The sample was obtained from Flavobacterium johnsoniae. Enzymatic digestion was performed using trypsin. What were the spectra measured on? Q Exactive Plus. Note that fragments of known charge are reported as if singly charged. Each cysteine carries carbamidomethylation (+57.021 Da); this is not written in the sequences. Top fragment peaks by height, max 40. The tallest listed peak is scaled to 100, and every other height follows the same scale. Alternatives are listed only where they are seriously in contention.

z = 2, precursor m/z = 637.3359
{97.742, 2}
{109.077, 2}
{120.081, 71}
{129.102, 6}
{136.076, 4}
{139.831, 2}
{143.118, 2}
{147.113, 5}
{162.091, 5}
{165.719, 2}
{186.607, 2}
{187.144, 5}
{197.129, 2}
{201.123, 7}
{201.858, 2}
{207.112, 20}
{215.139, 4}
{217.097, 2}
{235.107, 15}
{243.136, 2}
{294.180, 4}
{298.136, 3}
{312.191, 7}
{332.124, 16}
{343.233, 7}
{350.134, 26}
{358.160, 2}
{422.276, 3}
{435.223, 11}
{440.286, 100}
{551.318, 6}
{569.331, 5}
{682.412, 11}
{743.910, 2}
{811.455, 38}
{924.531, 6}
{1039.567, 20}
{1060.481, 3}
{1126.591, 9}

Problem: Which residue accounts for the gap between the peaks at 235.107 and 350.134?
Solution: Between the peaks lies a gap of 115.027, matching aspartate (D), for which the residue mass is 115.027.

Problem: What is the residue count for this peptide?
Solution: 11 residues in total.

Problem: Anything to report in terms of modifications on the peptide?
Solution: Modifications to report: none.

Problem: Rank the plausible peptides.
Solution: FSDIELEPPVK
Conf.: 0.99
Next best: none

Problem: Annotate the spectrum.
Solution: 120.081 is Imm-F, 129.102 is y1-H2O, 147.113 is y1, 197.129 is int. PV, 207.112 is a2, 215.139 is int. IE-CO, 217.097 is b2-H2O, 235.107 is b2, 243.136 is int. IE, 294.180 is int. PPV, 332.124 is b3-H2O, 343.233 is y3, 350.134 is b3, 358.160 is int. DIE, 422.276 is y4-H2O, 440.286 is y4, 551.318 is y5-H2O, 569.331 is y5, 682.412 is y6, 811.455 is y7, 924.531 is y8, 1039.567 is y9, 1126.591 is y10